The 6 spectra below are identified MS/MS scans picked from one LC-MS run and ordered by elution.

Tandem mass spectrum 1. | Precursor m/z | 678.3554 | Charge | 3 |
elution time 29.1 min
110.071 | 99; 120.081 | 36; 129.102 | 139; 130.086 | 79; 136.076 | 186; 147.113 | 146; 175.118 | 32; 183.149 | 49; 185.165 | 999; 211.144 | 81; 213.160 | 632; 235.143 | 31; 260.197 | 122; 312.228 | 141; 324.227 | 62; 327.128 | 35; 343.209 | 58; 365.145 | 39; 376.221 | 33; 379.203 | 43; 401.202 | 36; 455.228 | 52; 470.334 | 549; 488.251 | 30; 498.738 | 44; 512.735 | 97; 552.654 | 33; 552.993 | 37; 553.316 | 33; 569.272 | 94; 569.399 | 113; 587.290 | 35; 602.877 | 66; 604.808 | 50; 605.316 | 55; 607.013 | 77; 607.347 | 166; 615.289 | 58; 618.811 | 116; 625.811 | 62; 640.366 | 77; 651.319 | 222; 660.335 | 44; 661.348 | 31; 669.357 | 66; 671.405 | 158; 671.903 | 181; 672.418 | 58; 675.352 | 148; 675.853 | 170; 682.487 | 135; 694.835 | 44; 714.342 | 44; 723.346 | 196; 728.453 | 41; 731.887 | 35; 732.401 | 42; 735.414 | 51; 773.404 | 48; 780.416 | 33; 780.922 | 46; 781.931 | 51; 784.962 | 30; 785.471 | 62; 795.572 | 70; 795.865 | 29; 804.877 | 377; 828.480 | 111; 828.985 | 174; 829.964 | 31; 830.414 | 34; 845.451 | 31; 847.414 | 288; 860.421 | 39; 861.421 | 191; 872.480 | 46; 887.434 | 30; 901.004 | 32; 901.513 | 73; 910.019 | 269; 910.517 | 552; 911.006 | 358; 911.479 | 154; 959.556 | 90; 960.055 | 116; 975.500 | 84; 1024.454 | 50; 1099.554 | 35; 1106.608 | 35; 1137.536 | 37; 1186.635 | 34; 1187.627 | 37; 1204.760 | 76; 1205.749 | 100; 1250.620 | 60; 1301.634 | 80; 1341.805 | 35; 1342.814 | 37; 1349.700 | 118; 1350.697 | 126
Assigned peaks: 120.081 is imm(F), 136.076 is imm(Y), 175.118 is y1, 185.165 is a2, 213.160 is b2, 312.228 is b3, 327.128 is internal PND, 343.209 is y3, 455.228 is y4-NH3, 488.251 is internal DKPF, 651.319 is y11^2, 694.835 is y12^2, 714.342 is y13-H2O^2, 723.346 is y13^2, 795.865 is y14-H2O^2, 804.877 is y14^2, 847.414 is y7, 861.421 is y15^2, 975.500 is y8, 1301.634 is y11
Peptide: VIVIYGSPNDKPFMEPAR (high)
Precursor error: -0.4 ppm | Bonds covered: 10 of 17 | Order not fixed by the main ion series: V1-I2, P8-D10, P12-E15, P16-A17
Further peaks fit a co-eluting peptide: IVYSNLHGTGGHIIVPLLK/3 at m/z 677.73, with 147.113 is y1, 260.197 is y2, 376.221 is b3, 470.334 is y4, 569.399 is y5, 682.487 is y6, 795.572 is y7, 1099.554 is b11, 1341.805 is y13, 1349.700 is b13

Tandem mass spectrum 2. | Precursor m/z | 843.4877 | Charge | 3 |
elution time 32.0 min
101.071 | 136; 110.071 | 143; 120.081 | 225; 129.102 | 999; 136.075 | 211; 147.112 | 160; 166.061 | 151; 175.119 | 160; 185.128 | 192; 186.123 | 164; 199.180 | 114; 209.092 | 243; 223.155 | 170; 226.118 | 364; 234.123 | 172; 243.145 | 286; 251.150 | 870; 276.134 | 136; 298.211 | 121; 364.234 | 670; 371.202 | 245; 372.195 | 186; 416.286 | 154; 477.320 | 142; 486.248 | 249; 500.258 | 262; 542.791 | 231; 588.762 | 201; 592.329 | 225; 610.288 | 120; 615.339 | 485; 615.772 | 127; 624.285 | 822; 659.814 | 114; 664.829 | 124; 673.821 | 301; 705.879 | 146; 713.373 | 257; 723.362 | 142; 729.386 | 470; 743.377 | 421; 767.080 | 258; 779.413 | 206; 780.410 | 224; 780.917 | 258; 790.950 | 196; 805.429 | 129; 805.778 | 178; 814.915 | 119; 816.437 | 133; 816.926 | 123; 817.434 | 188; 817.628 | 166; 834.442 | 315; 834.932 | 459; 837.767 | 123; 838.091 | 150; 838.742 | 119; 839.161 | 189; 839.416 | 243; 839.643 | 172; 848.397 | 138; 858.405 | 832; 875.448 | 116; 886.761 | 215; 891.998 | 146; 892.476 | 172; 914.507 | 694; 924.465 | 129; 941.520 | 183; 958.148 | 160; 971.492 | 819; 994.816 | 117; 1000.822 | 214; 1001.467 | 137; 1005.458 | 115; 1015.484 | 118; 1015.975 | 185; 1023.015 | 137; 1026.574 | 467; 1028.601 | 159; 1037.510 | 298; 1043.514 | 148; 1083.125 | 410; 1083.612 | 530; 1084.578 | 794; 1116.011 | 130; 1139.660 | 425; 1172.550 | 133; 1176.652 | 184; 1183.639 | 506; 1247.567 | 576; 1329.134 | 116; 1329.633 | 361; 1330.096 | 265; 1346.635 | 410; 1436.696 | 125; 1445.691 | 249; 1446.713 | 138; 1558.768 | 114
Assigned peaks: 110.071 is imm(H), 129.102 is y1-H2O, 147.112 is y1, 223.155 is a2, 251.150 is b2, 364.234 is b3, 416.286 is y4, 477.320 is b4, 790.950 is y15^2, 891.998 is y17^2, 941.520 is y18^2, 1026.574 is y20^2, 1083.125 is y21^2, 1139.660 is y22^2
Peptide: LHLLGLVSDGGVHSHINHLIGIVK (fairly high)
Precursor error: +1.0 ppm | Bonds covered: 8 of 23 | Order not fixed by the main ion series: L1-H2, G5-L6, S8-D9, G10-I20, G21-V23
Further peaks fit a co-eluting peptide: DDGSVLRFDGNAVVIIDKDNNPR/3 at m/z 843.76, with 175.119 is y1, 500.258 is y4, 743.377 is y6, 858.405 is y7, 971.492 is y8, 1084.578 is y9, 1183.639 is y10, 1247.567 is b12, 1346.635 is b13

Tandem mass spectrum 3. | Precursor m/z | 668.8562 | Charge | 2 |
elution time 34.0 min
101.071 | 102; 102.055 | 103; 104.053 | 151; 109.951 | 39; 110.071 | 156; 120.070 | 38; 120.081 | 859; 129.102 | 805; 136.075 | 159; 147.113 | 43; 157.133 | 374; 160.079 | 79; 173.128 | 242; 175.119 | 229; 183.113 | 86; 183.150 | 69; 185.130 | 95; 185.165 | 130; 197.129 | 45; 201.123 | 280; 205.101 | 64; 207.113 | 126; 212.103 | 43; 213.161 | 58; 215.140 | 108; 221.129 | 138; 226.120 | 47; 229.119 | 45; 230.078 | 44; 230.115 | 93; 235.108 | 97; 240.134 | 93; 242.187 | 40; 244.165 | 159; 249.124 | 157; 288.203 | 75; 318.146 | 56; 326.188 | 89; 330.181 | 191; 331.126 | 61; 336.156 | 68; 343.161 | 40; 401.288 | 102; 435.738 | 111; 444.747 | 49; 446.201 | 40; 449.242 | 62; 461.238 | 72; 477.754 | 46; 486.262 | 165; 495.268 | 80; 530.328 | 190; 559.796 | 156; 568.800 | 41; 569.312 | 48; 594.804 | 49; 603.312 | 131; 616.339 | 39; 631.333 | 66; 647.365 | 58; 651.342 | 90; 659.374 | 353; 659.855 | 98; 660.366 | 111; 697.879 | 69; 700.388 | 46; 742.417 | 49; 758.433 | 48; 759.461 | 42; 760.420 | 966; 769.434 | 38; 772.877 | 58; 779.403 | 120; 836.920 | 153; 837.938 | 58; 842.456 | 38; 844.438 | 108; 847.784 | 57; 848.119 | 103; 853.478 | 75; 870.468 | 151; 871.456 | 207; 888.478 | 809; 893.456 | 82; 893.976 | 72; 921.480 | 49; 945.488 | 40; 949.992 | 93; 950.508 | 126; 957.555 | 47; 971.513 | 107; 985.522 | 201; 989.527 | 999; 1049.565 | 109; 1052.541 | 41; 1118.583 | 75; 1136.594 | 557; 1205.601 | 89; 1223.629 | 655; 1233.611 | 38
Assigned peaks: 101.071 is imm(Q), 102.055 is imm(E), 120.081 is imm(F), 173.128 is a2, 175.119 is y1, 183.113 is b2-H2O, 201.123 is b2, 207.113 is internal SF-CO, 212.103 is internal TQ-H2O, 221.129 is internal FT-CO, 230.115 is internal TQ, 235.108 is internal SF, 249.124 is internal FT, 288.203 is y2, 318.146 is internal SFT-H2O, 330.181 is b3-H2O, 336.156 is internal SFT, 401.288 is y3, 435.738 is y7-H2O^2, 444.747 is y7^2, 449.242 is b4, 486.262 is y8-H2O^2, 495.268 is y8^2, 530.328 is y4, 559.796 is y9-H2O^2, 568.800 is y9^2, 603.312 is y10-H2O^2, 659.374 is y5, 659.855 is precursor-H2O^2, 742.417 is y6-H2O, 760.420 is y6, 870.468 is y7-H2O, 871.456 is y7-NH3, 888.478 is y7, 971.513 is y8-H2O, 989.527 is y8, 1118.583 is y9-H2O, 1136.594 is y9, 1223.629 is y10
Peptide: ISFTQTEELLR (fairly high)
Precursor error: -4.2 ppm | Bonds covered: 10 of 10 | Order not fixed by the main ion series: none

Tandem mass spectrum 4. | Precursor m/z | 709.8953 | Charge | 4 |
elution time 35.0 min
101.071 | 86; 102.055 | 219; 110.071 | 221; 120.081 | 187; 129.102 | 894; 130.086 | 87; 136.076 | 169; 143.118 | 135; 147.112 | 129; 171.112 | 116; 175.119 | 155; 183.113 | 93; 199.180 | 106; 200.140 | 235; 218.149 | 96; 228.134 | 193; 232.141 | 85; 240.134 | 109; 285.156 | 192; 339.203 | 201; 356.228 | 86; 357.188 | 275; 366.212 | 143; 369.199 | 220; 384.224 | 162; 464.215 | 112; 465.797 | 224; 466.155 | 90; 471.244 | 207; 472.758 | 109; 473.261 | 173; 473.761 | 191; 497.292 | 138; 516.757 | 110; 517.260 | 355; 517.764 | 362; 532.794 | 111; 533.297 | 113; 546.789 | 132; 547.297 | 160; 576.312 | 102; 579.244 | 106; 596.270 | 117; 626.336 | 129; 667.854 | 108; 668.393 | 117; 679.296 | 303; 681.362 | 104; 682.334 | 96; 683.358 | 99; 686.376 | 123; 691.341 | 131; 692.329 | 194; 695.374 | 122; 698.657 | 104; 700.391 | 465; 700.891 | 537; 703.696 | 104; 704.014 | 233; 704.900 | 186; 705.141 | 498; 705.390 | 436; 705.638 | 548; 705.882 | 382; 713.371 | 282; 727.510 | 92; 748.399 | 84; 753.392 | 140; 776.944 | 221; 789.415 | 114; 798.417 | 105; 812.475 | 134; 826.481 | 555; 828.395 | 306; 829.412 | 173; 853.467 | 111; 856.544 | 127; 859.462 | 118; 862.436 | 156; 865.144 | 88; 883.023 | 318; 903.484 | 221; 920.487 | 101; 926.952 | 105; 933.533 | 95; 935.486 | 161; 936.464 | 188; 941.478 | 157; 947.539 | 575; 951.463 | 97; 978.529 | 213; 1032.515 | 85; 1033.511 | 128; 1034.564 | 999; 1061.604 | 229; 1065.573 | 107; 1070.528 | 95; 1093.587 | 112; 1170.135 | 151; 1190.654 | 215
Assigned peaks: 101.071 is imm(Q), 102.055 is imm(E), 129.102 is y1-H2O, 130.086 is y1-NH3, 147.112 is y1, 200.140 is y2-H2O, 218.149 is y2, 339.203 is b3-H2O, 576.312 is b10^2, 681.362 is y19^3, 683.358 is b12^2, 704.014 is b19^3, 705.390 is precursor-H2O^4, 705.638 is precursor-NH3^4, 705.882 is precursor-NH3^4 iso1, 727.510 is y7, 753.392 is b14-H2O^2, 856.544 is y8, 862.436 is b16^2, 865.144 is y24^3, 903.484 is y25^3, 926.952 is b17^2
Peptide: KDLNARPVEQVDGTAEEKEILAVLAK (fairly high)
Precursor error: +6.3 ppm | Bonds covered: 11 of 25 | Order not fixed by the main ion series: L3-P7, V8-Q10, V11-D12, G13-E16, I20-L24
Further peaks fit a co-eluting peptide: QVGVPAIVVYMNK/2 at m/z 709.40, with 228.134 is b2, 285.156 is b3, 384.224 is b4, 1034.564 is y9, 1190.654 is y11

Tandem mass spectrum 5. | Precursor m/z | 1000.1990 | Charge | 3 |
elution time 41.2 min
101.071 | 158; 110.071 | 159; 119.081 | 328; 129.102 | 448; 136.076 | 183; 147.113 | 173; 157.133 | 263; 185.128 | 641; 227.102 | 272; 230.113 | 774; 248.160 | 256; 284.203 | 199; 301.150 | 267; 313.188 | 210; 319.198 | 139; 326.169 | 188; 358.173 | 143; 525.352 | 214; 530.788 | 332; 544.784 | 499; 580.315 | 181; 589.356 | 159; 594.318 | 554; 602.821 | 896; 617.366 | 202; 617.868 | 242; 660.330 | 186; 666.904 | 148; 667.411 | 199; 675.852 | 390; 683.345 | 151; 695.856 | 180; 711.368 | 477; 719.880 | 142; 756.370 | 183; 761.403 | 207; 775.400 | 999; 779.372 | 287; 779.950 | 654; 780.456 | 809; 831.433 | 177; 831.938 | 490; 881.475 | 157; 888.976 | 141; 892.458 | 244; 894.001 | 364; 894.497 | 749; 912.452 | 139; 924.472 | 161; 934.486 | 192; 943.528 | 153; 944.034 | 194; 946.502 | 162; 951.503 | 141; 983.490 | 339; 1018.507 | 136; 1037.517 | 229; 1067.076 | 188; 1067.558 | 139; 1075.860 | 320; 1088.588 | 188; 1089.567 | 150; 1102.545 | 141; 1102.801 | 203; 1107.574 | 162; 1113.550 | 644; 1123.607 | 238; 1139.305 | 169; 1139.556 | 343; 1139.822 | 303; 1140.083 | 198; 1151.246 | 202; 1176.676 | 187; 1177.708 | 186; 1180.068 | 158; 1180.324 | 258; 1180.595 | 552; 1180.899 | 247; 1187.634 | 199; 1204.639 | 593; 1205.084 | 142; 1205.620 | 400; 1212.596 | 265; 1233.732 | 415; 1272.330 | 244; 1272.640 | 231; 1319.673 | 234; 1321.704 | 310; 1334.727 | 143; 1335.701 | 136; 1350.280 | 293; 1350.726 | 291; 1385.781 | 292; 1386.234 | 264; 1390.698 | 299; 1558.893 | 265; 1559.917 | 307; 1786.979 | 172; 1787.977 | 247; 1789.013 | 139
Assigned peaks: 101.071 is imm(Q), 110.071 is imm(H), 129.102 is y1-H2O, 147.113 is y1, 230.113 is b2, 301.150 is b3, 358.173 is b4, 525.352 is y4, 617.366 is y11^2, 617.868 is y11^2 iso1, 666.904 is y12^2, 667.411 is y12^2 iso1, 779.950 is y14^2, 780.456 is y14^2 iso1, 894.001 is y16^2, 894.497 is y16^2 iso1, 943.528 is y17^2, 944.034 is y17^2 iso1, 1187.634 is y21^2, 1212.596 is b12, 1233.732 is y11, 1558.893 is y14, 1786.979 is y16, 1787.977 is y16 iso1
Peptide: TQAGPGLELMDVPMPEVGPNDVLIKIHK (fairly high)
Precursor error: +2.8 ppm | Bonds covered: 11 of 27 | Order not fixed by the main ion series: T1-Q2, P5-L7, E8-D11, P13-M14, P15-E16, G18-I24, K25-H27

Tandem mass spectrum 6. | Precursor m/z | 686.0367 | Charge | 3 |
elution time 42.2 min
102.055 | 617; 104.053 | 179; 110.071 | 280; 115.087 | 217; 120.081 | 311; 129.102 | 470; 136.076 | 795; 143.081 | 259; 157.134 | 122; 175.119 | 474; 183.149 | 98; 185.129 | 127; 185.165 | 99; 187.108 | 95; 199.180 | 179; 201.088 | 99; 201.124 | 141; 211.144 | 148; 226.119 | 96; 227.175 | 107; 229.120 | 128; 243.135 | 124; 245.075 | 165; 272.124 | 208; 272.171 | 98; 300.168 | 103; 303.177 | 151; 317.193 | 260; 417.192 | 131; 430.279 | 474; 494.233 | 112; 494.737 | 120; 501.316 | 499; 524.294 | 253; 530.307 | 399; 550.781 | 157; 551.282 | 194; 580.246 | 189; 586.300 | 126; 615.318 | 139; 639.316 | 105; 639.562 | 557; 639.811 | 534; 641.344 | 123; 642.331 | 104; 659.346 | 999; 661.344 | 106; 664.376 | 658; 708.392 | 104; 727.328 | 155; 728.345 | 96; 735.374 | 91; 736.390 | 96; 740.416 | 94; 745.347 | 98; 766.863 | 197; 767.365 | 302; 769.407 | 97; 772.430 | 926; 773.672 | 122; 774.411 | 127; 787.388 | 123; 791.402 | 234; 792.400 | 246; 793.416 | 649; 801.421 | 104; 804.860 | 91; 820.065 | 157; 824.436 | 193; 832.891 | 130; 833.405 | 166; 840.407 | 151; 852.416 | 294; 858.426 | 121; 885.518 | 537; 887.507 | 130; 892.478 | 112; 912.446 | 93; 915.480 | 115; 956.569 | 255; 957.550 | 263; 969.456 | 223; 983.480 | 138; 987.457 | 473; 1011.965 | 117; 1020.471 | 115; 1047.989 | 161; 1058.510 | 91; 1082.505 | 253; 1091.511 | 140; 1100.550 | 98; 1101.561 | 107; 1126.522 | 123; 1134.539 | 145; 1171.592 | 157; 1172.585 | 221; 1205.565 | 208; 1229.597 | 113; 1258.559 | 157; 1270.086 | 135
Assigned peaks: 102.055 is a1, 175.119 is y1, 201.088 is b2, 303.177 is y2, 494.233 is b9^2, 494.737 is b9^2 iso1, 530.307 is y4, 550.781 is b10^2, 551.282 is b10^2 iso1, 586.300 is b11^2, 641.344 is y5-H2O, 642.331 is y5-NH3, 659.346 is y5, 727.328 is b7-H2O, 745.347 is b7, 772.430 is y6, 840.407 is b8-H2O, 858.426 is b8, 885.518 is y7, 956.569 is y8, 969.456 is b9-H2O, 987.457 is b9, 1100.550 is b10, 1101.561 is b10 iso1, 1171.592 is b11
Peptide: EASDKDVLELALIENLQR (high)
Precursor error: +1.7 ppm | Bonds covered: 11 of 17 | Order not fixed by the main ion series: E1-A2, S3-V7, N15-L16
Further peaks fit a co-eluting peptide: AAEVQNNQDNHHHLPLFESIDEVEYAIAAR/5 at m/z 686.94, with 143.081 is b2, 272.124 is b3, 317.193 is y3, 430.279 is y4, 501.316 is y5, 664.376 is y6

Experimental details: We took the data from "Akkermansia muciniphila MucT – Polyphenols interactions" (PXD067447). This sample is of Akkermansia muciniphila ATCC BAA-835 origin. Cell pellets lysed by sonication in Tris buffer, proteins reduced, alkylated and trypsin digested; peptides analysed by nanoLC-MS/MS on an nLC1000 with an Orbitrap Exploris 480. Sample details: strain: MucT (ATCC BAA-835); material: cells; medium: basal medium; treatment: vehicle control; time: 12 h. The protein sample was treated with trypsin for digestion. The instrument was Orbitrap Exploris 480, and the fragmentation method was HCD.